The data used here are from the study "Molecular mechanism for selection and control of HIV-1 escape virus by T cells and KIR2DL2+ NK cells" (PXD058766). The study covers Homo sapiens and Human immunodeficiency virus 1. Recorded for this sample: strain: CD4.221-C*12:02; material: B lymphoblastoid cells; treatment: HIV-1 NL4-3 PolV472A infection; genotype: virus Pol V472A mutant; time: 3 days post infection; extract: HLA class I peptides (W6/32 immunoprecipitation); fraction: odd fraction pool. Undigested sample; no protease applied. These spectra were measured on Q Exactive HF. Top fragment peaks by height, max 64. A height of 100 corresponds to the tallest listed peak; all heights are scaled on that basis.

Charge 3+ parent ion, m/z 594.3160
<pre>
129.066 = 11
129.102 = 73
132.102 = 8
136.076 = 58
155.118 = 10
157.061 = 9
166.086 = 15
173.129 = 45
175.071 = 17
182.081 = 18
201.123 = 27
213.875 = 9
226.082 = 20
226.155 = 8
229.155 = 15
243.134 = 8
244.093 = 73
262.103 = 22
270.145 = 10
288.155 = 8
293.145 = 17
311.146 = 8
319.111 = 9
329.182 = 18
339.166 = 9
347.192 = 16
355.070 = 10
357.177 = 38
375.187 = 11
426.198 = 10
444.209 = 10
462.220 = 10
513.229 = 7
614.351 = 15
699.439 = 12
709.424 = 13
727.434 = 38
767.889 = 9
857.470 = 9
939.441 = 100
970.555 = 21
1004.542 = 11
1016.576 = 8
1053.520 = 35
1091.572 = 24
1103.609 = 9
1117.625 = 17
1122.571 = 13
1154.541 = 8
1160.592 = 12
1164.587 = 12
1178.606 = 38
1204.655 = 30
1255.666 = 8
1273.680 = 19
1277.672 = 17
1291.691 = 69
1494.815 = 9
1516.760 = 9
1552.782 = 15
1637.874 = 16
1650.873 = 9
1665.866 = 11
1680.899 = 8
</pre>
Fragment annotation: y2 at 229.155, b2 at 175.071, b3 at 262.103, b4 at 375.187, b5 at 462.220, b9 at 939.441, b11 at 1164.587, b12 at 1277.672, b15 at 1552.782, b16 at 1665.866, y7-18 at 727.434, b2-18 at 157.061, b3-18 at 244.093, b4-18 at 357.177, b5-18 at 444.209, b15-18(2+) at 767.889, a4 at 347.192, a16 at 1637.874, int. SSI-18 at 270.145, int. SSI at 288.155, int. PKISTS at 614.351
Peptide call: SSSISSFKDPKISTSLP, almost certain, 99%
Chemical formula: C78H129N19O28; Precursor mass error: +0.4 ppm; From protein: Plastin-2 (LCP1, P13796); Protein's organism: Homo sapiens; Measured neutral mass: 1779.926 Da; Stretches of unproven order: S6-D9, P10-K11, S13-S15